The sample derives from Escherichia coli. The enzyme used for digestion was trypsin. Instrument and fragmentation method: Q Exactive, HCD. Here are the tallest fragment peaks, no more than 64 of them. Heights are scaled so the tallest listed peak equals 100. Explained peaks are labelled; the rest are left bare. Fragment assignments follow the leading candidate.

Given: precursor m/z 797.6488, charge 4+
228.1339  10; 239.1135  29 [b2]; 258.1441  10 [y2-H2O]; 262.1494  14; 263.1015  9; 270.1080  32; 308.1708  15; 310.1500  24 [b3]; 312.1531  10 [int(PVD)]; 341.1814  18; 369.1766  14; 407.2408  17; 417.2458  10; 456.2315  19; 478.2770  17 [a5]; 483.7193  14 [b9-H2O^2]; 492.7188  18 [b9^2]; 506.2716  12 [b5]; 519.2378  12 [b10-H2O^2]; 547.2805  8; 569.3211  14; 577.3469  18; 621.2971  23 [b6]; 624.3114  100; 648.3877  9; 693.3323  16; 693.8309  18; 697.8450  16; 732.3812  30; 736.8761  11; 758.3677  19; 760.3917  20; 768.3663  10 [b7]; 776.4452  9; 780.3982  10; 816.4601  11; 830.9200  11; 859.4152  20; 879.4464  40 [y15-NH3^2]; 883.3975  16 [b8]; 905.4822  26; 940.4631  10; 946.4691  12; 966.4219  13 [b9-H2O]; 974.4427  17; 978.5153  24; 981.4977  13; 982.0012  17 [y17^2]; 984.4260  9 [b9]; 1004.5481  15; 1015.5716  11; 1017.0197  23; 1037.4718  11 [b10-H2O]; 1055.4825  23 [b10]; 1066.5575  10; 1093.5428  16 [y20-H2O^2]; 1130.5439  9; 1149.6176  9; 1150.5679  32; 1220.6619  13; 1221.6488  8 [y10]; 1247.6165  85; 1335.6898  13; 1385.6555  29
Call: THAPVDFDTAVASTITSHDAGYINK[Carboxymethyl]QLEK (very low)